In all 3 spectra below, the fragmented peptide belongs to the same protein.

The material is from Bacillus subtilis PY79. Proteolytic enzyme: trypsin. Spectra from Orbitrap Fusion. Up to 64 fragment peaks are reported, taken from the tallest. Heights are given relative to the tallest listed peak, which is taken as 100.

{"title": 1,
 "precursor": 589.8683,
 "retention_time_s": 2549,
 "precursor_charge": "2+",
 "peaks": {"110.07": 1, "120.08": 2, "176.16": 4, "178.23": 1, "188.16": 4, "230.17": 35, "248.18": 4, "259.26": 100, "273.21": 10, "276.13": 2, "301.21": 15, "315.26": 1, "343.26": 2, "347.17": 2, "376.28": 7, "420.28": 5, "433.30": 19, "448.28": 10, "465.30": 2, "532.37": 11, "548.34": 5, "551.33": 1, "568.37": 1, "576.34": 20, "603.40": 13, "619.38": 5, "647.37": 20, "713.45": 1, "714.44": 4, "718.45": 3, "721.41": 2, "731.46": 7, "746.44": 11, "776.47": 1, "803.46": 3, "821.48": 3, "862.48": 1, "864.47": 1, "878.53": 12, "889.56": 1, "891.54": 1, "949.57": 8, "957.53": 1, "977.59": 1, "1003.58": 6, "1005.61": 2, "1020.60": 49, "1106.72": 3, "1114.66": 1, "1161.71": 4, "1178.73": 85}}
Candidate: (tmt)-AFQAVGK(tmt) - 0.99
Matched peaks: 120.08 Imm-F, 230.17 intact tag, 273.21 a1, 301.21 b1, 347.17 int FQA, 376.28 y1, 420.28 a2, 433.30 y2, 448.28 b2, 532.37 y3, 548.34 a3, 576.34 b3, 603.40 y4, 619.38 a4, 647.37 b4, 714.44 y5-NH3, 718.45 a5, 731.46 y5, 746.44 b5, 803.46 b6, 878.53 y6, 1178.73 parent

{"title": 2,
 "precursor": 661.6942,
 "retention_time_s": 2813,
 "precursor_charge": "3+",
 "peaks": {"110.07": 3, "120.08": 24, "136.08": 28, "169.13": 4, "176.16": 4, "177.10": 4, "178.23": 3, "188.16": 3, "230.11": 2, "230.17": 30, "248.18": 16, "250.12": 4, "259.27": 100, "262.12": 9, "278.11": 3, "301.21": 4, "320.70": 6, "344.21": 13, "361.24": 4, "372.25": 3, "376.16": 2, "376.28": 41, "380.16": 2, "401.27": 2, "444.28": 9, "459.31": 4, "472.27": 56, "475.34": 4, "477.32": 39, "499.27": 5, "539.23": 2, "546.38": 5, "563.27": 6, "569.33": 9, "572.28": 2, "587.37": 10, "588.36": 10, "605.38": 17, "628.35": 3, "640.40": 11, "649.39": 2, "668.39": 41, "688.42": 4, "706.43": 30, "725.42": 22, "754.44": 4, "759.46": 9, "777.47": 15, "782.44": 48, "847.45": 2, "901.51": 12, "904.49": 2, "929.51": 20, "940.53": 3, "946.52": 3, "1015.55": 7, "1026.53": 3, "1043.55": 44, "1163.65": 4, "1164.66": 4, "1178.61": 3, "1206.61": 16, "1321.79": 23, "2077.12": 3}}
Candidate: (tmt)-NQPVGGFNYATQTK(tmt) - 0.99
Matched peaks: 120.08 Imm-F, 136.08 Imm-Y, 230.11 int TQ, 230.17 intact tag, 250.12 int NY-CO, 262.12 int FN, 278.11 int NY, 344.21 b1, 376.16 int GGFN, 376.28 y1, 444.28 a2, 459.31 y2-H2O, 472.27 b2, 477.32 y2, 569.33 b3, 572.28 int PVGGFN, 587.37 y3-H2O, 588.36 y3-NH3, 605.38 y3, 640.40 a4, 668.39 b4, 688.42 y4-H2O, 706.43 y4, 725.42 b5, 754.44 a6, 759.46 y5-H2O, 777.47 y5, 782.44 b6, 901.51 a7, 929.51 b7, 940.53 y6, 1015.55 a8, 1026.53 b8-NH3, 1043.55 b8, 1178.61 a9, 1206.61 b9

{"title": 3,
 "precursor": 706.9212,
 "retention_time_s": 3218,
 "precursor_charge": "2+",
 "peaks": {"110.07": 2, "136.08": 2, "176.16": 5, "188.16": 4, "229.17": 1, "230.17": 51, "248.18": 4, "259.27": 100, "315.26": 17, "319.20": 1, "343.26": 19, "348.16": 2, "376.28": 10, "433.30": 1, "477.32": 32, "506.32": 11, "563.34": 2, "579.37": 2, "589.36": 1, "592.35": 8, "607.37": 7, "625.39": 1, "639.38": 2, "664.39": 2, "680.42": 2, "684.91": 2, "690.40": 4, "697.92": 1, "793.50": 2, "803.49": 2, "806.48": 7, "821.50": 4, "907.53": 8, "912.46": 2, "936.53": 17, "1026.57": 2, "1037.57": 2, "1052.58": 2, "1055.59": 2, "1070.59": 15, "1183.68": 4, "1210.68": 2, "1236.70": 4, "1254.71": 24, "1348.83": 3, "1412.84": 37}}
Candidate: (tmt)-IYTTLDTK(tmt) - 0.99
Matched peaks: 136.08 Imm-Y, 230.17 intact tag, 315.26 a1, 343.26 b1, 376.28 y1, 477.32 y2, 506.32 b2, 579.37 a3, 589.36 b3-H2O, 592.35 y3, 607.37 b3, 690.40 b4-H2O, 697.92 parent-H2O 2+, 793.50 a5, 803.49 b5-H2O, 806.48 y5, 821.50 b5, 907.53 y6, 936.53 b6, 1037.57 b7, 1052.58 y7-H2O, 1070.59 y7, 1412.84 parent

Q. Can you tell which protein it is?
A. Penicillin-binding protein 1A/1B (ponA, P39793).

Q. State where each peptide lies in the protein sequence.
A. IYTTLDTK (323-330), NQPVGGFNYATQTK (372-385), AFQAVGK (454-460).

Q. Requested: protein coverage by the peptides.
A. 3% of the sequence (29 out of 914 residues).